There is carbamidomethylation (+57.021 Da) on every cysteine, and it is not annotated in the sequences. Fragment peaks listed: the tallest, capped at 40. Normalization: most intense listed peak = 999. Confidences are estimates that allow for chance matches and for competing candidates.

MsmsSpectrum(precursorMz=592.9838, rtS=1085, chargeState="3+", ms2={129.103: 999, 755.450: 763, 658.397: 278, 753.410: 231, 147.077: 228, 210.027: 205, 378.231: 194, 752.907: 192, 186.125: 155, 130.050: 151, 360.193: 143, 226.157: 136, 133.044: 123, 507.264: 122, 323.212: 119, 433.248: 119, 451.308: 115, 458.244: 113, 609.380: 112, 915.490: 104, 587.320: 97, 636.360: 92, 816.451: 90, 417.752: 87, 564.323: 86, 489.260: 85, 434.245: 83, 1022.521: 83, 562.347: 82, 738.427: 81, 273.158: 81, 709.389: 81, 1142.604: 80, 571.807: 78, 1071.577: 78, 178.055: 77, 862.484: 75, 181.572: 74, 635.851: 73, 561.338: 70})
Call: SGKSFKAGVCPPKKSAQ
ID confidence: 99%
Modifications: only the fixed ones
Formula: C77H129N23O23S
Mass error: -3.2 ppm
Intensity explained: 71%
Bonds covered: 11 of 16
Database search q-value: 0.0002
Source protein: Antileukoproteinase (SLPI, P03973)
Location: 26-42
Organism: Homo sapiens
Order not fixed by the main ion series: S1-K3, G8-V9, K14-A16
Assigned peaks: 130.05: y1-NH3 | 133.04: immonium C(cam) | 147.08: y1 | 186.13: internal GK | 226.16: internal PK | 273.16: b3 | 323.21: internal PPK | 360.19: b4 | 378.23: y7++ | 433.25: y4 | 434.25: internal SFKA | 451.31: internal PPKK | 458.24: y8++ | 489.26: b5-H2O | 507.26: b5 | 561.34: y5 | 571.81: y11++ | 587.32: precursor-NH3+++ | 609.38: internal PPKKSA | 635.85: y12++ | 658.40: y6 | 709.39: y13++ | 738.43: y7-NH3 | 752.91: y14++ | 753.41: y14++ iso1 | 755.45: y7 | 862.48: b9 | 915.49: y8 | 1022.52: b10 | 1071.58: y10 | 1142.60: y11

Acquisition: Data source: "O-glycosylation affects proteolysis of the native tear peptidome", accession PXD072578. Sample organism: Homo sapiens. Sample details: material: tear fluid; extract: endogenous peptides (10 kDa filtrate). Sample preparation did not include digestion with a protease. The mass spectrometer used was Orbitrap Eclipse, with HCD as the fragmentation method.